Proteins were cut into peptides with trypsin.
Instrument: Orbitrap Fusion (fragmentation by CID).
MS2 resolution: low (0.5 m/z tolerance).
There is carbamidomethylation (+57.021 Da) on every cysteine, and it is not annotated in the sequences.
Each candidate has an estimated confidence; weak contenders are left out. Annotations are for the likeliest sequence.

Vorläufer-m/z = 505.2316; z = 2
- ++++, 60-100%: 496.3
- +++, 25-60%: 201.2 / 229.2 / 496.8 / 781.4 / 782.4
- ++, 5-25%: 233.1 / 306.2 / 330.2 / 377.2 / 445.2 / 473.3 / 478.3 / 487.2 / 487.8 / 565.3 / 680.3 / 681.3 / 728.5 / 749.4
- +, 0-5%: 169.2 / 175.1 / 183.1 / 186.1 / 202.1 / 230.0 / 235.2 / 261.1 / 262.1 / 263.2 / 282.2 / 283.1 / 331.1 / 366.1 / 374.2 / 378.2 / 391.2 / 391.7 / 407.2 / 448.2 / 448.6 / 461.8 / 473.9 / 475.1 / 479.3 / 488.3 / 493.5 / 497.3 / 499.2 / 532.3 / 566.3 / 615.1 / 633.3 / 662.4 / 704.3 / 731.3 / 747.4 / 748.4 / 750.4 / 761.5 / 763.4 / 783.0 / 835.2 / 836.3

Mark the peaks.
175.1 y1 | 306.2 y2 | 377.2 y3 | 478.3 y4 | 565.3 y5 | 680.3 y6 | 781.4 y7 | 229.2 b2 | 330.2 b3 | 445.2 b4 | 532.3 b5 | 633.3 b6 | 704.3 b7 | 763.4 y7-H2O | 201.2 a2 | 496.3 parent-H2O 2+ | 378.2 y3 isotope | 479.3 y4 isotope | 566.3 y5 isotope | 681.3 y6 isotope | 782.4 y7 isotope

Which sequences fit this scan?
DLTDSTAMR
Match confidence: 99%

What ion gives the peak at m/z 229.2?
At m/z 229.2: b2, corresponding to the first 2 residues (DL), charge 1+.

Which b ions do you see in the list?
b2, b3, b4, b5, b6 and b7.

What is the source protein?
Adenylosuccinate lyase (AB1Y20_004926, A0AB34IXG3), residues 339 to 347.

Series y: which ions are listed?
y1, y2, y3, y4, y5, y6 and y7.